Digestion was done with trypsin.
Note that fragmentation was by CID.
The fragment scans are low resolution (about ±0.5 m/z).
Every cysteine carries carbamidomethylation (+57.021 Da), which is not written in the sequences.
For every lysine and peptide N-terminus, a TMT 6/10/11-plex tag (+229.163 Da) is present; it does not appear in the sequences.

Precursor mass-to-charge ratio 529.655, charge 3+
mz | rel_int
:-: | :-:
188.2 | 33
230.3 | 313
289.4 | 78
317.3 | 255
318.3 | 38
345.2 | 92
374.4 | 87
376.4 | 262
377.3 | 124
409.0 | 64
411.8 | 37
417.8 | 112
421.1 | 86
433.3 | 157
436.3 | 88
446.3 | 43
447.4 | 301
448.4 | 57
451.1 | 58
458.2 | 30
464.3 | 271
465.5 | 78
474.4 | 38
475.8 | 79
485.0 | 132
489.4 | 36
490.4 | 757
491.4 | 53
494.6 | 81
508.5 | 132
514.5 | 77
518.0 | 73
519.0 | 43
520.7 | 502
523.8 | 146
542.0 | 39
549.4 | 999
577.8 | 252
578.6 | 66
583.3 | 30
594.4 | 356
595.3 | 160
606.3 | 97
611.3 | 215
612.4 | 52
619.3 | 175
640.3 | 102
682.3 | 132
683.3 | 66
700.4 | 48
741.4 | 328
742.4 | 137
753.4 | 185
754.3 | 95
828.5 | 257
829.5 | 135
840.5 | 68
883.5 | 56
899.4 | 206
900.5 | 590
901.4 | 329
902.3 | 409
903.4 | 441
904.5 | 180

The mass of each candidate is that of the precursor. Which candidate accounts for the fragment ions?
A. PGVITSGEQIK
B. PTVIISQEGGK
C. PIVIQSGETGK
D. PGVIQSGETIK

Best fit: B
In terms of matched b and y ions, the counts are 3 for A, 11 for B, 3 for C and 3 for D.

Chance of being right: 99%
Annotated peaks: 549.4 b8++, 490.4 y3, 376.4 y1, 577.8 b9++, 753.4 b5, 619.3 y4, 433.3 y2, 523.8 parent-H2O+++, 485.0 b7++, 417.8 y6++, 640.3 b4, 606.3 b10++, 754.3 b5 isotope, 374.4 y5++, 421.1 b6++, 475.8 b7-H2O++, 840.5 b6, 491.4 y3 isotope, 474.4 y7++, 411.8 b6-H2O++